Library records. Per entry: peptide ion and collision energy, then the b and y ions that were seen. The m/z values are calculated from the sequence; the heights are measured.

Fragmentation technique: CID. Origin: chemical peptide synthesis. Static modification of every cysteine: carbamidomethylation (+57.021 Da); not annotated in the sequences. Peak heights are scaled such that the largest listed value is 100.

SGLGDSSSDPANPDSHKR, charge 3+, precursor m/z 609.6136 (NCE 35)
(258.1448, 4) b3
(315.1663, 3) b4
(370.1959, 4) y6++
(427.2174, 3) y7++
(430.1932, 6) b5
(511.2623, 27) y9++
(517.2253, 3) b6
(527.3049, 2) y4
(568.7758, 5) y10++
(655.8078, 18) y12++
(691.2893, 1) b8
(699.3239, 38) y13++
(739.3846, 5) y6
(756.8373, 15) y14++
(785.3480, 100) y15++
(806.3163, 7) b9
(826.8610, 1) b17++
(841.8901, 5) y16++
(853.4275, 1) y7
(1021.5174, 2) y9

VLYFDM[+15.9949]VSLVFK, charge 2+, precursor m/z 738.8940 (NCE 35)
(213.1598, 2) b2
(294.1812, 17) y2
(376.2231, 9) b3
(393.2496, 20) y3
(506.3337, 26) y4
(523.2915, 3) b4
(551.2861, 2) y9++
(593.3657, 18) y5
(632.8177, 100) y10++
(638.3184, 5) b5
(689.3598, 8) y11++
(692.4341, 9) y6
(785.3538, 5) b6
(839.4695, 9) y7
(884.4222, 9) b7
(954.4965, 29) y8
(971.4543, 17) b8
(1084.5383, 23) b9
(1101.5649, 35) y9
(1183.6068, 28) b10
(1264.6282, 35) y10
(1330.6752, 10) b11

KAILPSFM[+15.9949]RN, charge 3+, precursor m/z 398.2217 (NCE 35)
(262.1837, 17) b5++
(289.1619, 17) y2
(292.1365, 67) y4++
(305.6998, 17) b6++
(313.2234, 17) b3
(384.1789, 50) y6++
(426.3075, 100) b4
(436.1973, 100) y3
(530.8022, 17) b9++
(583.2657, 33) y4
(610.3923, 33) b6

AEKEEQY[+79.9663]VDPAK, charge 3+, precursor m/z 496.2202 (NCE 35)
(201.0870, 9) b2
(215.6185, 2) y4++
(315.2027, 35) y3
(329.1819, 1) b3
(358.1665, 5) b6++
(430.2296, 12) y4
(450.6968, 4) y7++
(458.2245, 3) b4
(479.6813, 14) b7++
(515.2181, 9) y8++
(529.2980, 16) y5
(579.7394, 1) y9++
(587.2672, 38) b5
(635.2554, 8) b10++
(643.7869, 100) y10++
(670.7739, 2) b11++
(708.3082, 12) y11++
(715.3257, 3) b6
(772.3277, 11) y6
(958.3553, 4) b7

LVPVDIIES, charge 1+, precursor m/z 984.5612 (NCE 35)
(409.2809, 1) b4
(524.3079, 3) b5
(576.2875, 2) y5
(637.3920, 28) b6
(750.4760, 37) b7
(772.4087, 100) y7
(879.5186, 41) b8

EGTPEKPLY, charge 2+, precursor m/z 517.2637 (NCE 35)
(182.0812, 55) y1
(187.0713, 2) b2
(288.1190, 23) b3
(295.1652, 3) y2
(321.6583, 3) b6++
(373.7078, 100) y6++
(392.2180, 31) y3
(424.2316, 11) y7++
(426.7267, 7) b8++
(452.7424, 1) y8++
(520.3130, 1) y4
(642.3093, 8) b6
(649.3555, 5) y5
(746.4083, 76) y6
(847.4560, 2) y7
(852.4462, 40) b8